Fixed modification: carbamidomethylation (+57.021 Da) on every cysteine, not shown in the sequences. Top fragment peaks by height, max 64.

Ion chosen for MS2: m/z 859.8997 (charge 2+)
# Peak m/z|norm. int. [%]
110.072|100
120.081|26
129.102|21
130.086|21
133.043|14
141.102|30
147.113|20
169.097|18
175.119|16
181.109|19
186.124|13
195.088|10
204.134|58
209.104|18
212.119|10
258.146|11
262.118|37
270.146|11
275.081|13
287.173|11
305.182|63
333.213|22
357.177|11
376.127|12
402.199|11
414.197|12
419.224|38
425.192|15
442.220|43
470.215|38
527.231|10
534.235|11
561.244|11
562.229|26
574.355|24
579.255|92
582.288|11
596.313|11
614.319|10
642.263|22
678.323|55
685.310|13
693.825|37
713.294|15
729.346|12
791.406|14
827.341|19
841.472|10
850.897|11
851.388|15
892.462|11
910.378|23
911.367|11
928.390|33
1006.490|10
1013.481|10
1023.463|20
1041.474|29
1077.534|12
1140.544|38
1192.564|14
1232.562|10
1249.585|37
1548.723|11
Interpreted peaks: none
Candidates, best first: no reliable match

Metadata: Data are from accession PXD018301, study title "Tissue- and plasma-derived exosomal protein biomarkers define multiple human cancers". Species in the dataset: Homo sapiens and Mus musculus. Conditions of this sample: strain: 4T1 (breast cancer cell line); material: exosomes from cell culture supernatant; extract: sequential ultracentrifugation, tryptic digest. The proteins underwent trypsin digestion. Fragmentation was done with HCD.